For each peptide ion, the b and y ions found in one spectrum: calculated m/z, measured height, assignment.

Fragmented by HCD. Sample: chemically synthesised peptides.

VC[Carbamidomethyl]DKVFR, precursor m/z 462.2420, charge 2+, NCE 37
175.119; 440 [y1+]
260.106; 120 [b2+]
275.179; 80 [y4++]
322.187; 420 [y2+]
332.692; 70 [y5++]
375.133; 30 [b3+]
412.708; 800 [y6++]
421.256; 600 [y3+]
503.228; 130 [b4+]
549.351; 1000 [y4+]
602.297; 20 [b5+]
664.378; 980 [y5+]
824.408; 740 [y6+]

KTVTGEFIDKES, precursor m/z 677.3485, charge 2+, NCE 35
106.050; 250 [y1+]
230.150; 583 [b2+]
235.092; 167 [y2+]
329.218; 417 [b3+]
363.187; 1000 [y3+]
430.266; 250 [b4+]
478.214; 750 [y4+]
487.287; 83 [b5+]
591.298; 167 [y5+]
616.330; 667 [b6+]
624.827; 333 [b11++]
738.367; 167 [y6+]
763.398; 583 [b7+]
876.483; 417 [b8+]
924.431; 167 [y8+]
991.509; 667 [b9+]
1025.479; 333 [y9+]
1119.604; 83 [b10+]
1124.547; 167 [y10+]
1225.595; 167 [y11+]

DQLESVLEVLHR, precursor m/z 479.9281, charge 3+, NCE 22
175.119; 20 [y1+]
244.093; 370 [b2+]
262.669; 20 [y4++]
312.178; 30 [y2+]
327.190; 20 [y5++]
357.177; 50 [b3+]
383.732; 60 [y6++]
425.262; 60 [y3+]
433.266; 30 [y7++]
476.782; 190 [y8++]
486.219; 10 [b4+]
524.330; 50 [y4+]
541.304; 390 [y9++]
597.846; 1000 [y10++]
653.373; 110 [y5+]
766.457; 50 [y6+]
952.557; 30 [y8+]

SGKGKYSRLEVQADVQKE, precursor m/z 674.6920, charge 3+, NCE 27
148.060; 80 [y1+]
273.156; 80 [b3+]
276.155; 540 [y2+]
330.177; 60 [b4+]
404.214; 60 [y3+]
432.738; 30 [b8++]
458.272; 70 [b5+]
489.280; 20 [b9++]
503.282; 120 [y4+]
553.801; 90 [b10++]
603.336; 100 [b11++]
618.309; 30 [y5+]
621.336; 40 [b6+]
667.365; 180 [b12++]
689.346; 40 [y6+]
701.370; 40 [y12++]
702.883; 150 [b13++]
760.397; 870 [b14++]
782.902; 190 [y13++]
809.931; 710 [b15++]
817.405; 30 [y7+]
846.949; 90 [y14++]
873.960; 1000 [b16++]
875.460; 390 [y15++]
916.473; 20 [y8+]
938.008; 50 [b17++]
939.508; 10 [y16++]
1106.595; 20 [b10+]
1205.664; 20 [b11+]

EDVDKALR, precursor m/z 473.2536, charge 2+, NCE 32
175.119; 250 [y1+]
244.171; 130 [y4++]
245.077; 380 [b2+]
288.203; 180 [y2+]
301.685; 210 [y5++]
344.145; 20 [b3+]
351.219; 420 [y6++]
359.240; 620 [y3+]
408.732; 310 [y7++]
459.172; 20 [b4+]
487.335; 660 [y4+]
602.362; 1000 [y5+]
658.304; 20 [b6+]
701.430; 310 [y6+]
771.388; 10 [b7+]
816.457; 120 [y7+]

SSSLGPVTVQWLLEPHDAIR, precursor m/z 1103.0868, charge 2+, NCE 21
175.119; 150 [y1+]
359.240; 50 [y3+]
474.267; 50 [y4+]
628.330; 70 [b7+]
708.379; 1000 [y6+]
729.378; 50 [b8+]
828.446; 120 [b9+]
837.421; 400 [y7+]
887.486; 230 [y15++]
915.997; 290 [y16++]
950.505; 220 [y8+]
956.505; 80 [b10+]
972.539; 100 [y17++]
1016.055; 130 [y18++]
1063.589; 170 [y9+]
1142.584; 100 [b11+]
1249.669; 140 [y10+]
1255.668; 70 [b12+]
1368.752; 110 [b13+]
1377.727; 240 [y11+]
1476.796; 90 [y12+]
1497.795; 220 [b14+]
1577.844; 100 [y13+]
1773.965; 40 [y15+]